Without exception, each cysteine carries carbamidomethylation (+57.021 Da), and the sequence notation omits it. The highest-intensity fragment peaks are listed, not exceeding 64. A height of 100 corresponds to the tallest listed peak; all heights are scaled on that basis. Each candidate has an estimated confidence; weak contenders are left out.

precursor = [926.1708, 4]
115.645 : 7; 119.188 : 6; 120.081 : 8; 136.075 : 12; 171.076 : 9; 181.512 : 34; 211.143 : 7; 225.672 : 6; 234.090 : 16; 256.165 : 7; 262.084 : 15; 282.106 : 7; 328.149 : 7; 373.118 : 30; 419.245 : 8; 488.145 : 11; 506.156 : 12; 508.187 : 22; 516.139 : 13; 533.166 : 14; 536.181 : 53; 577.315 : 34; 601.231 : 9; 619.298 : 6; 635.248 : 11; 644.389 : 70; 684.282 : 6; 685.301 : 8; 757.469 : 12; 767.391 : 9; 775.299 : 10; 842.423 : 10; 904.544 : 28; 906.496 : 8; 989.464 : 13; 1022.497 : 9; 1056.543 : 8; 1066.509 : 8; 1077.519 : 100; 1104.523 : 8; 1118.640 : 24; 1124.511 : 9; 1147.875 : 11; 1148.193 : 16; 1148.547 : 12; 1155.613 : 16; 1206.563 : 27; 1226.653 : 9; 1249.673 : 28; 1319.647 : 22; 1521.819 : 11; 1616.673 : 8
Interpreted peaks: y3 +PFR at 419.245, y5 +PK at 644.389, y6 +I at 757.469, y7 +F at 904.544, y9 +DV at 1118.640, y10 +M at 1249.673, y14++ at 842.423, y25+++ at 1022.497, y27+++ +DM at 1104.523, b2 +CT at 262.084, b4 +ED at 506.156, b3-H2O at 373.118, b4-H2O at 488.145, a2 at 234.090, immonium F at 120.081, immonium Y at 136.075
Plausible peptides:
* CTEDMTEDELREFFSQYGDVMDVFIPKPFR (0.90)
Modified residues: only the fixed ones; Elemental formula: C164H241N39O53S3; Mass error: +0.5 ppm; Share of listed intensity explained: 35%; Organism: Homo sapiens; Measured neutral mass: 3700.654 Da; Residues whose order the peaks leave open: C1-T2, T6-Q16, Y17-V20, D22-V23, P26-K27, P28-R30

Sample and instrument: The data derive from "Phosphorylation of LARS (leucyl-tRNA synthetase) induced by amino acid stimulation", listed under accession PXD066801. Sample organism: Homo sapiens. enzyme=trypsin. Tandem mass spectra were obtained on Orbitrap Eclipse.